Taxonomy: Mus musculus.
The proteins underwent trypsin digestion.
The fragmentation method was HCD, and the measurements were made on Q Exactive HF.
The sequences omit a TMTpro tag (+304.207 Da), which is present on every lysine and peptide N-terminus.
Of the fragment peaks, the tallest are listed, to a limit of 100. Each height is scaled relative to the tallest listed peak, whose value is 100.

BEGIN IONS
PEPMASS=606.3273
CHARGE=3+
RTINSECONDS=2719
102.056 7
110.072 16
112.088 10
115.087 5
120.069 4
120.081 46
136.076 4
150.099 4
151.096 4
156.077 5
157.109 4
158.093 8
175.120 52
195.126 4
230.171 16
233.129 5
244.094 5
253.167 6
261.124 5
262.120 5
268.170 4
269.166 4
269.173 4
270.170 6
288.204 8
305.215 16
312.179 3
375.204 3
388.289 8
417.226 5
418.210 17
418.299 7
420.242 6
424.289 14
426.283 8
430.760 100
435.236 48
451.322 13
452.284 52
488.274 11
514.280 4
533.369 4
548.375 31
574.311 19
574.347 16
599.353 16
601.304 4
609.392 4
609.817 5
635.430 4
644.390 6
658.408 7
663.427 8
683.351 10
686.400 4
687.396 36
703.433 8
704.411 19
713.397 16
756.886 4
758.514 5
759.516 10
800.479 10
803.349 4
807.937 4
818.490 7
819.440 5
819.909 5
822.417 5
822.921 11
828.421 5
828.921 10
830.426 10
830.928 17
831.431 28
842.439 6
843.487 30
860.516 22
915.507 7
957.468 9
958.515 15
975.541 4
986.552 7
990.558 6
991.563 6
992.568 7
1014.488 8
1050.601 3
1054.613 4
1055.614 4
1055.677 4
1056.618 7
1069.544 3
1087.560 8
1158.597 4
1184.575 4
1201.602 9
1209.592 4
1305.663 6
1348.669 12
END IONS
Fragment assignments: 175.120 [y1+ +R], 435.236 [y3+ +PY], 860.516 [y7+], 430.760 [y7++], 975.541 [y8+ +D], 488.274 [y8++], 609.817 [y10++ +NE], 683.351 [y11++ +F], 452.284 [b1+ +F], 599.353 [b2+ +F], 713.397 [b3+ +N], 842.439 [b4+ +E], 957.468 [b5+ +D], 1014.488 [b6+ +G], 157.109 [y1-H2O+], 158.093 [y1-NH3+], 417.226 [y3-H2O+], 418.210 [y3-NH3+], 574.311 [y4-NH3+], 687.396 [y5-NH3+], 843.487 [y7-NH3+], 958.515 [y8-NH3+], 1087.560 [y9-NH3+], 1201.602 [y10-NH3+], 601.304 [y10-NH3++], 1348.669 [y11-NH3+], 424.289 [a1+], 233.129 [internal-PY-CO], 244.094 [internal-NE], 261.124 [internal-PY], 262.120 [internal-FN], 426.283 [internal-GVIR], 102.056 [imm(E)], 112.088 [imm(R-NH3)], 120.081 [imm(F)], 136.076 [imm(Y)], 305.215 [tag ion]
What it could be: {"FFNEDGVIRPYR": "99%"}
PTMs: only the fixed ones
Monoisotopic mass: 1815.9593 Da
Matched intensity: 59%
Bond coverage: 8 of 11
Organism: Mus musculus
Observed mass: 1815.960 Da
Residues the ladder does not order: V7-R9, P10-Y11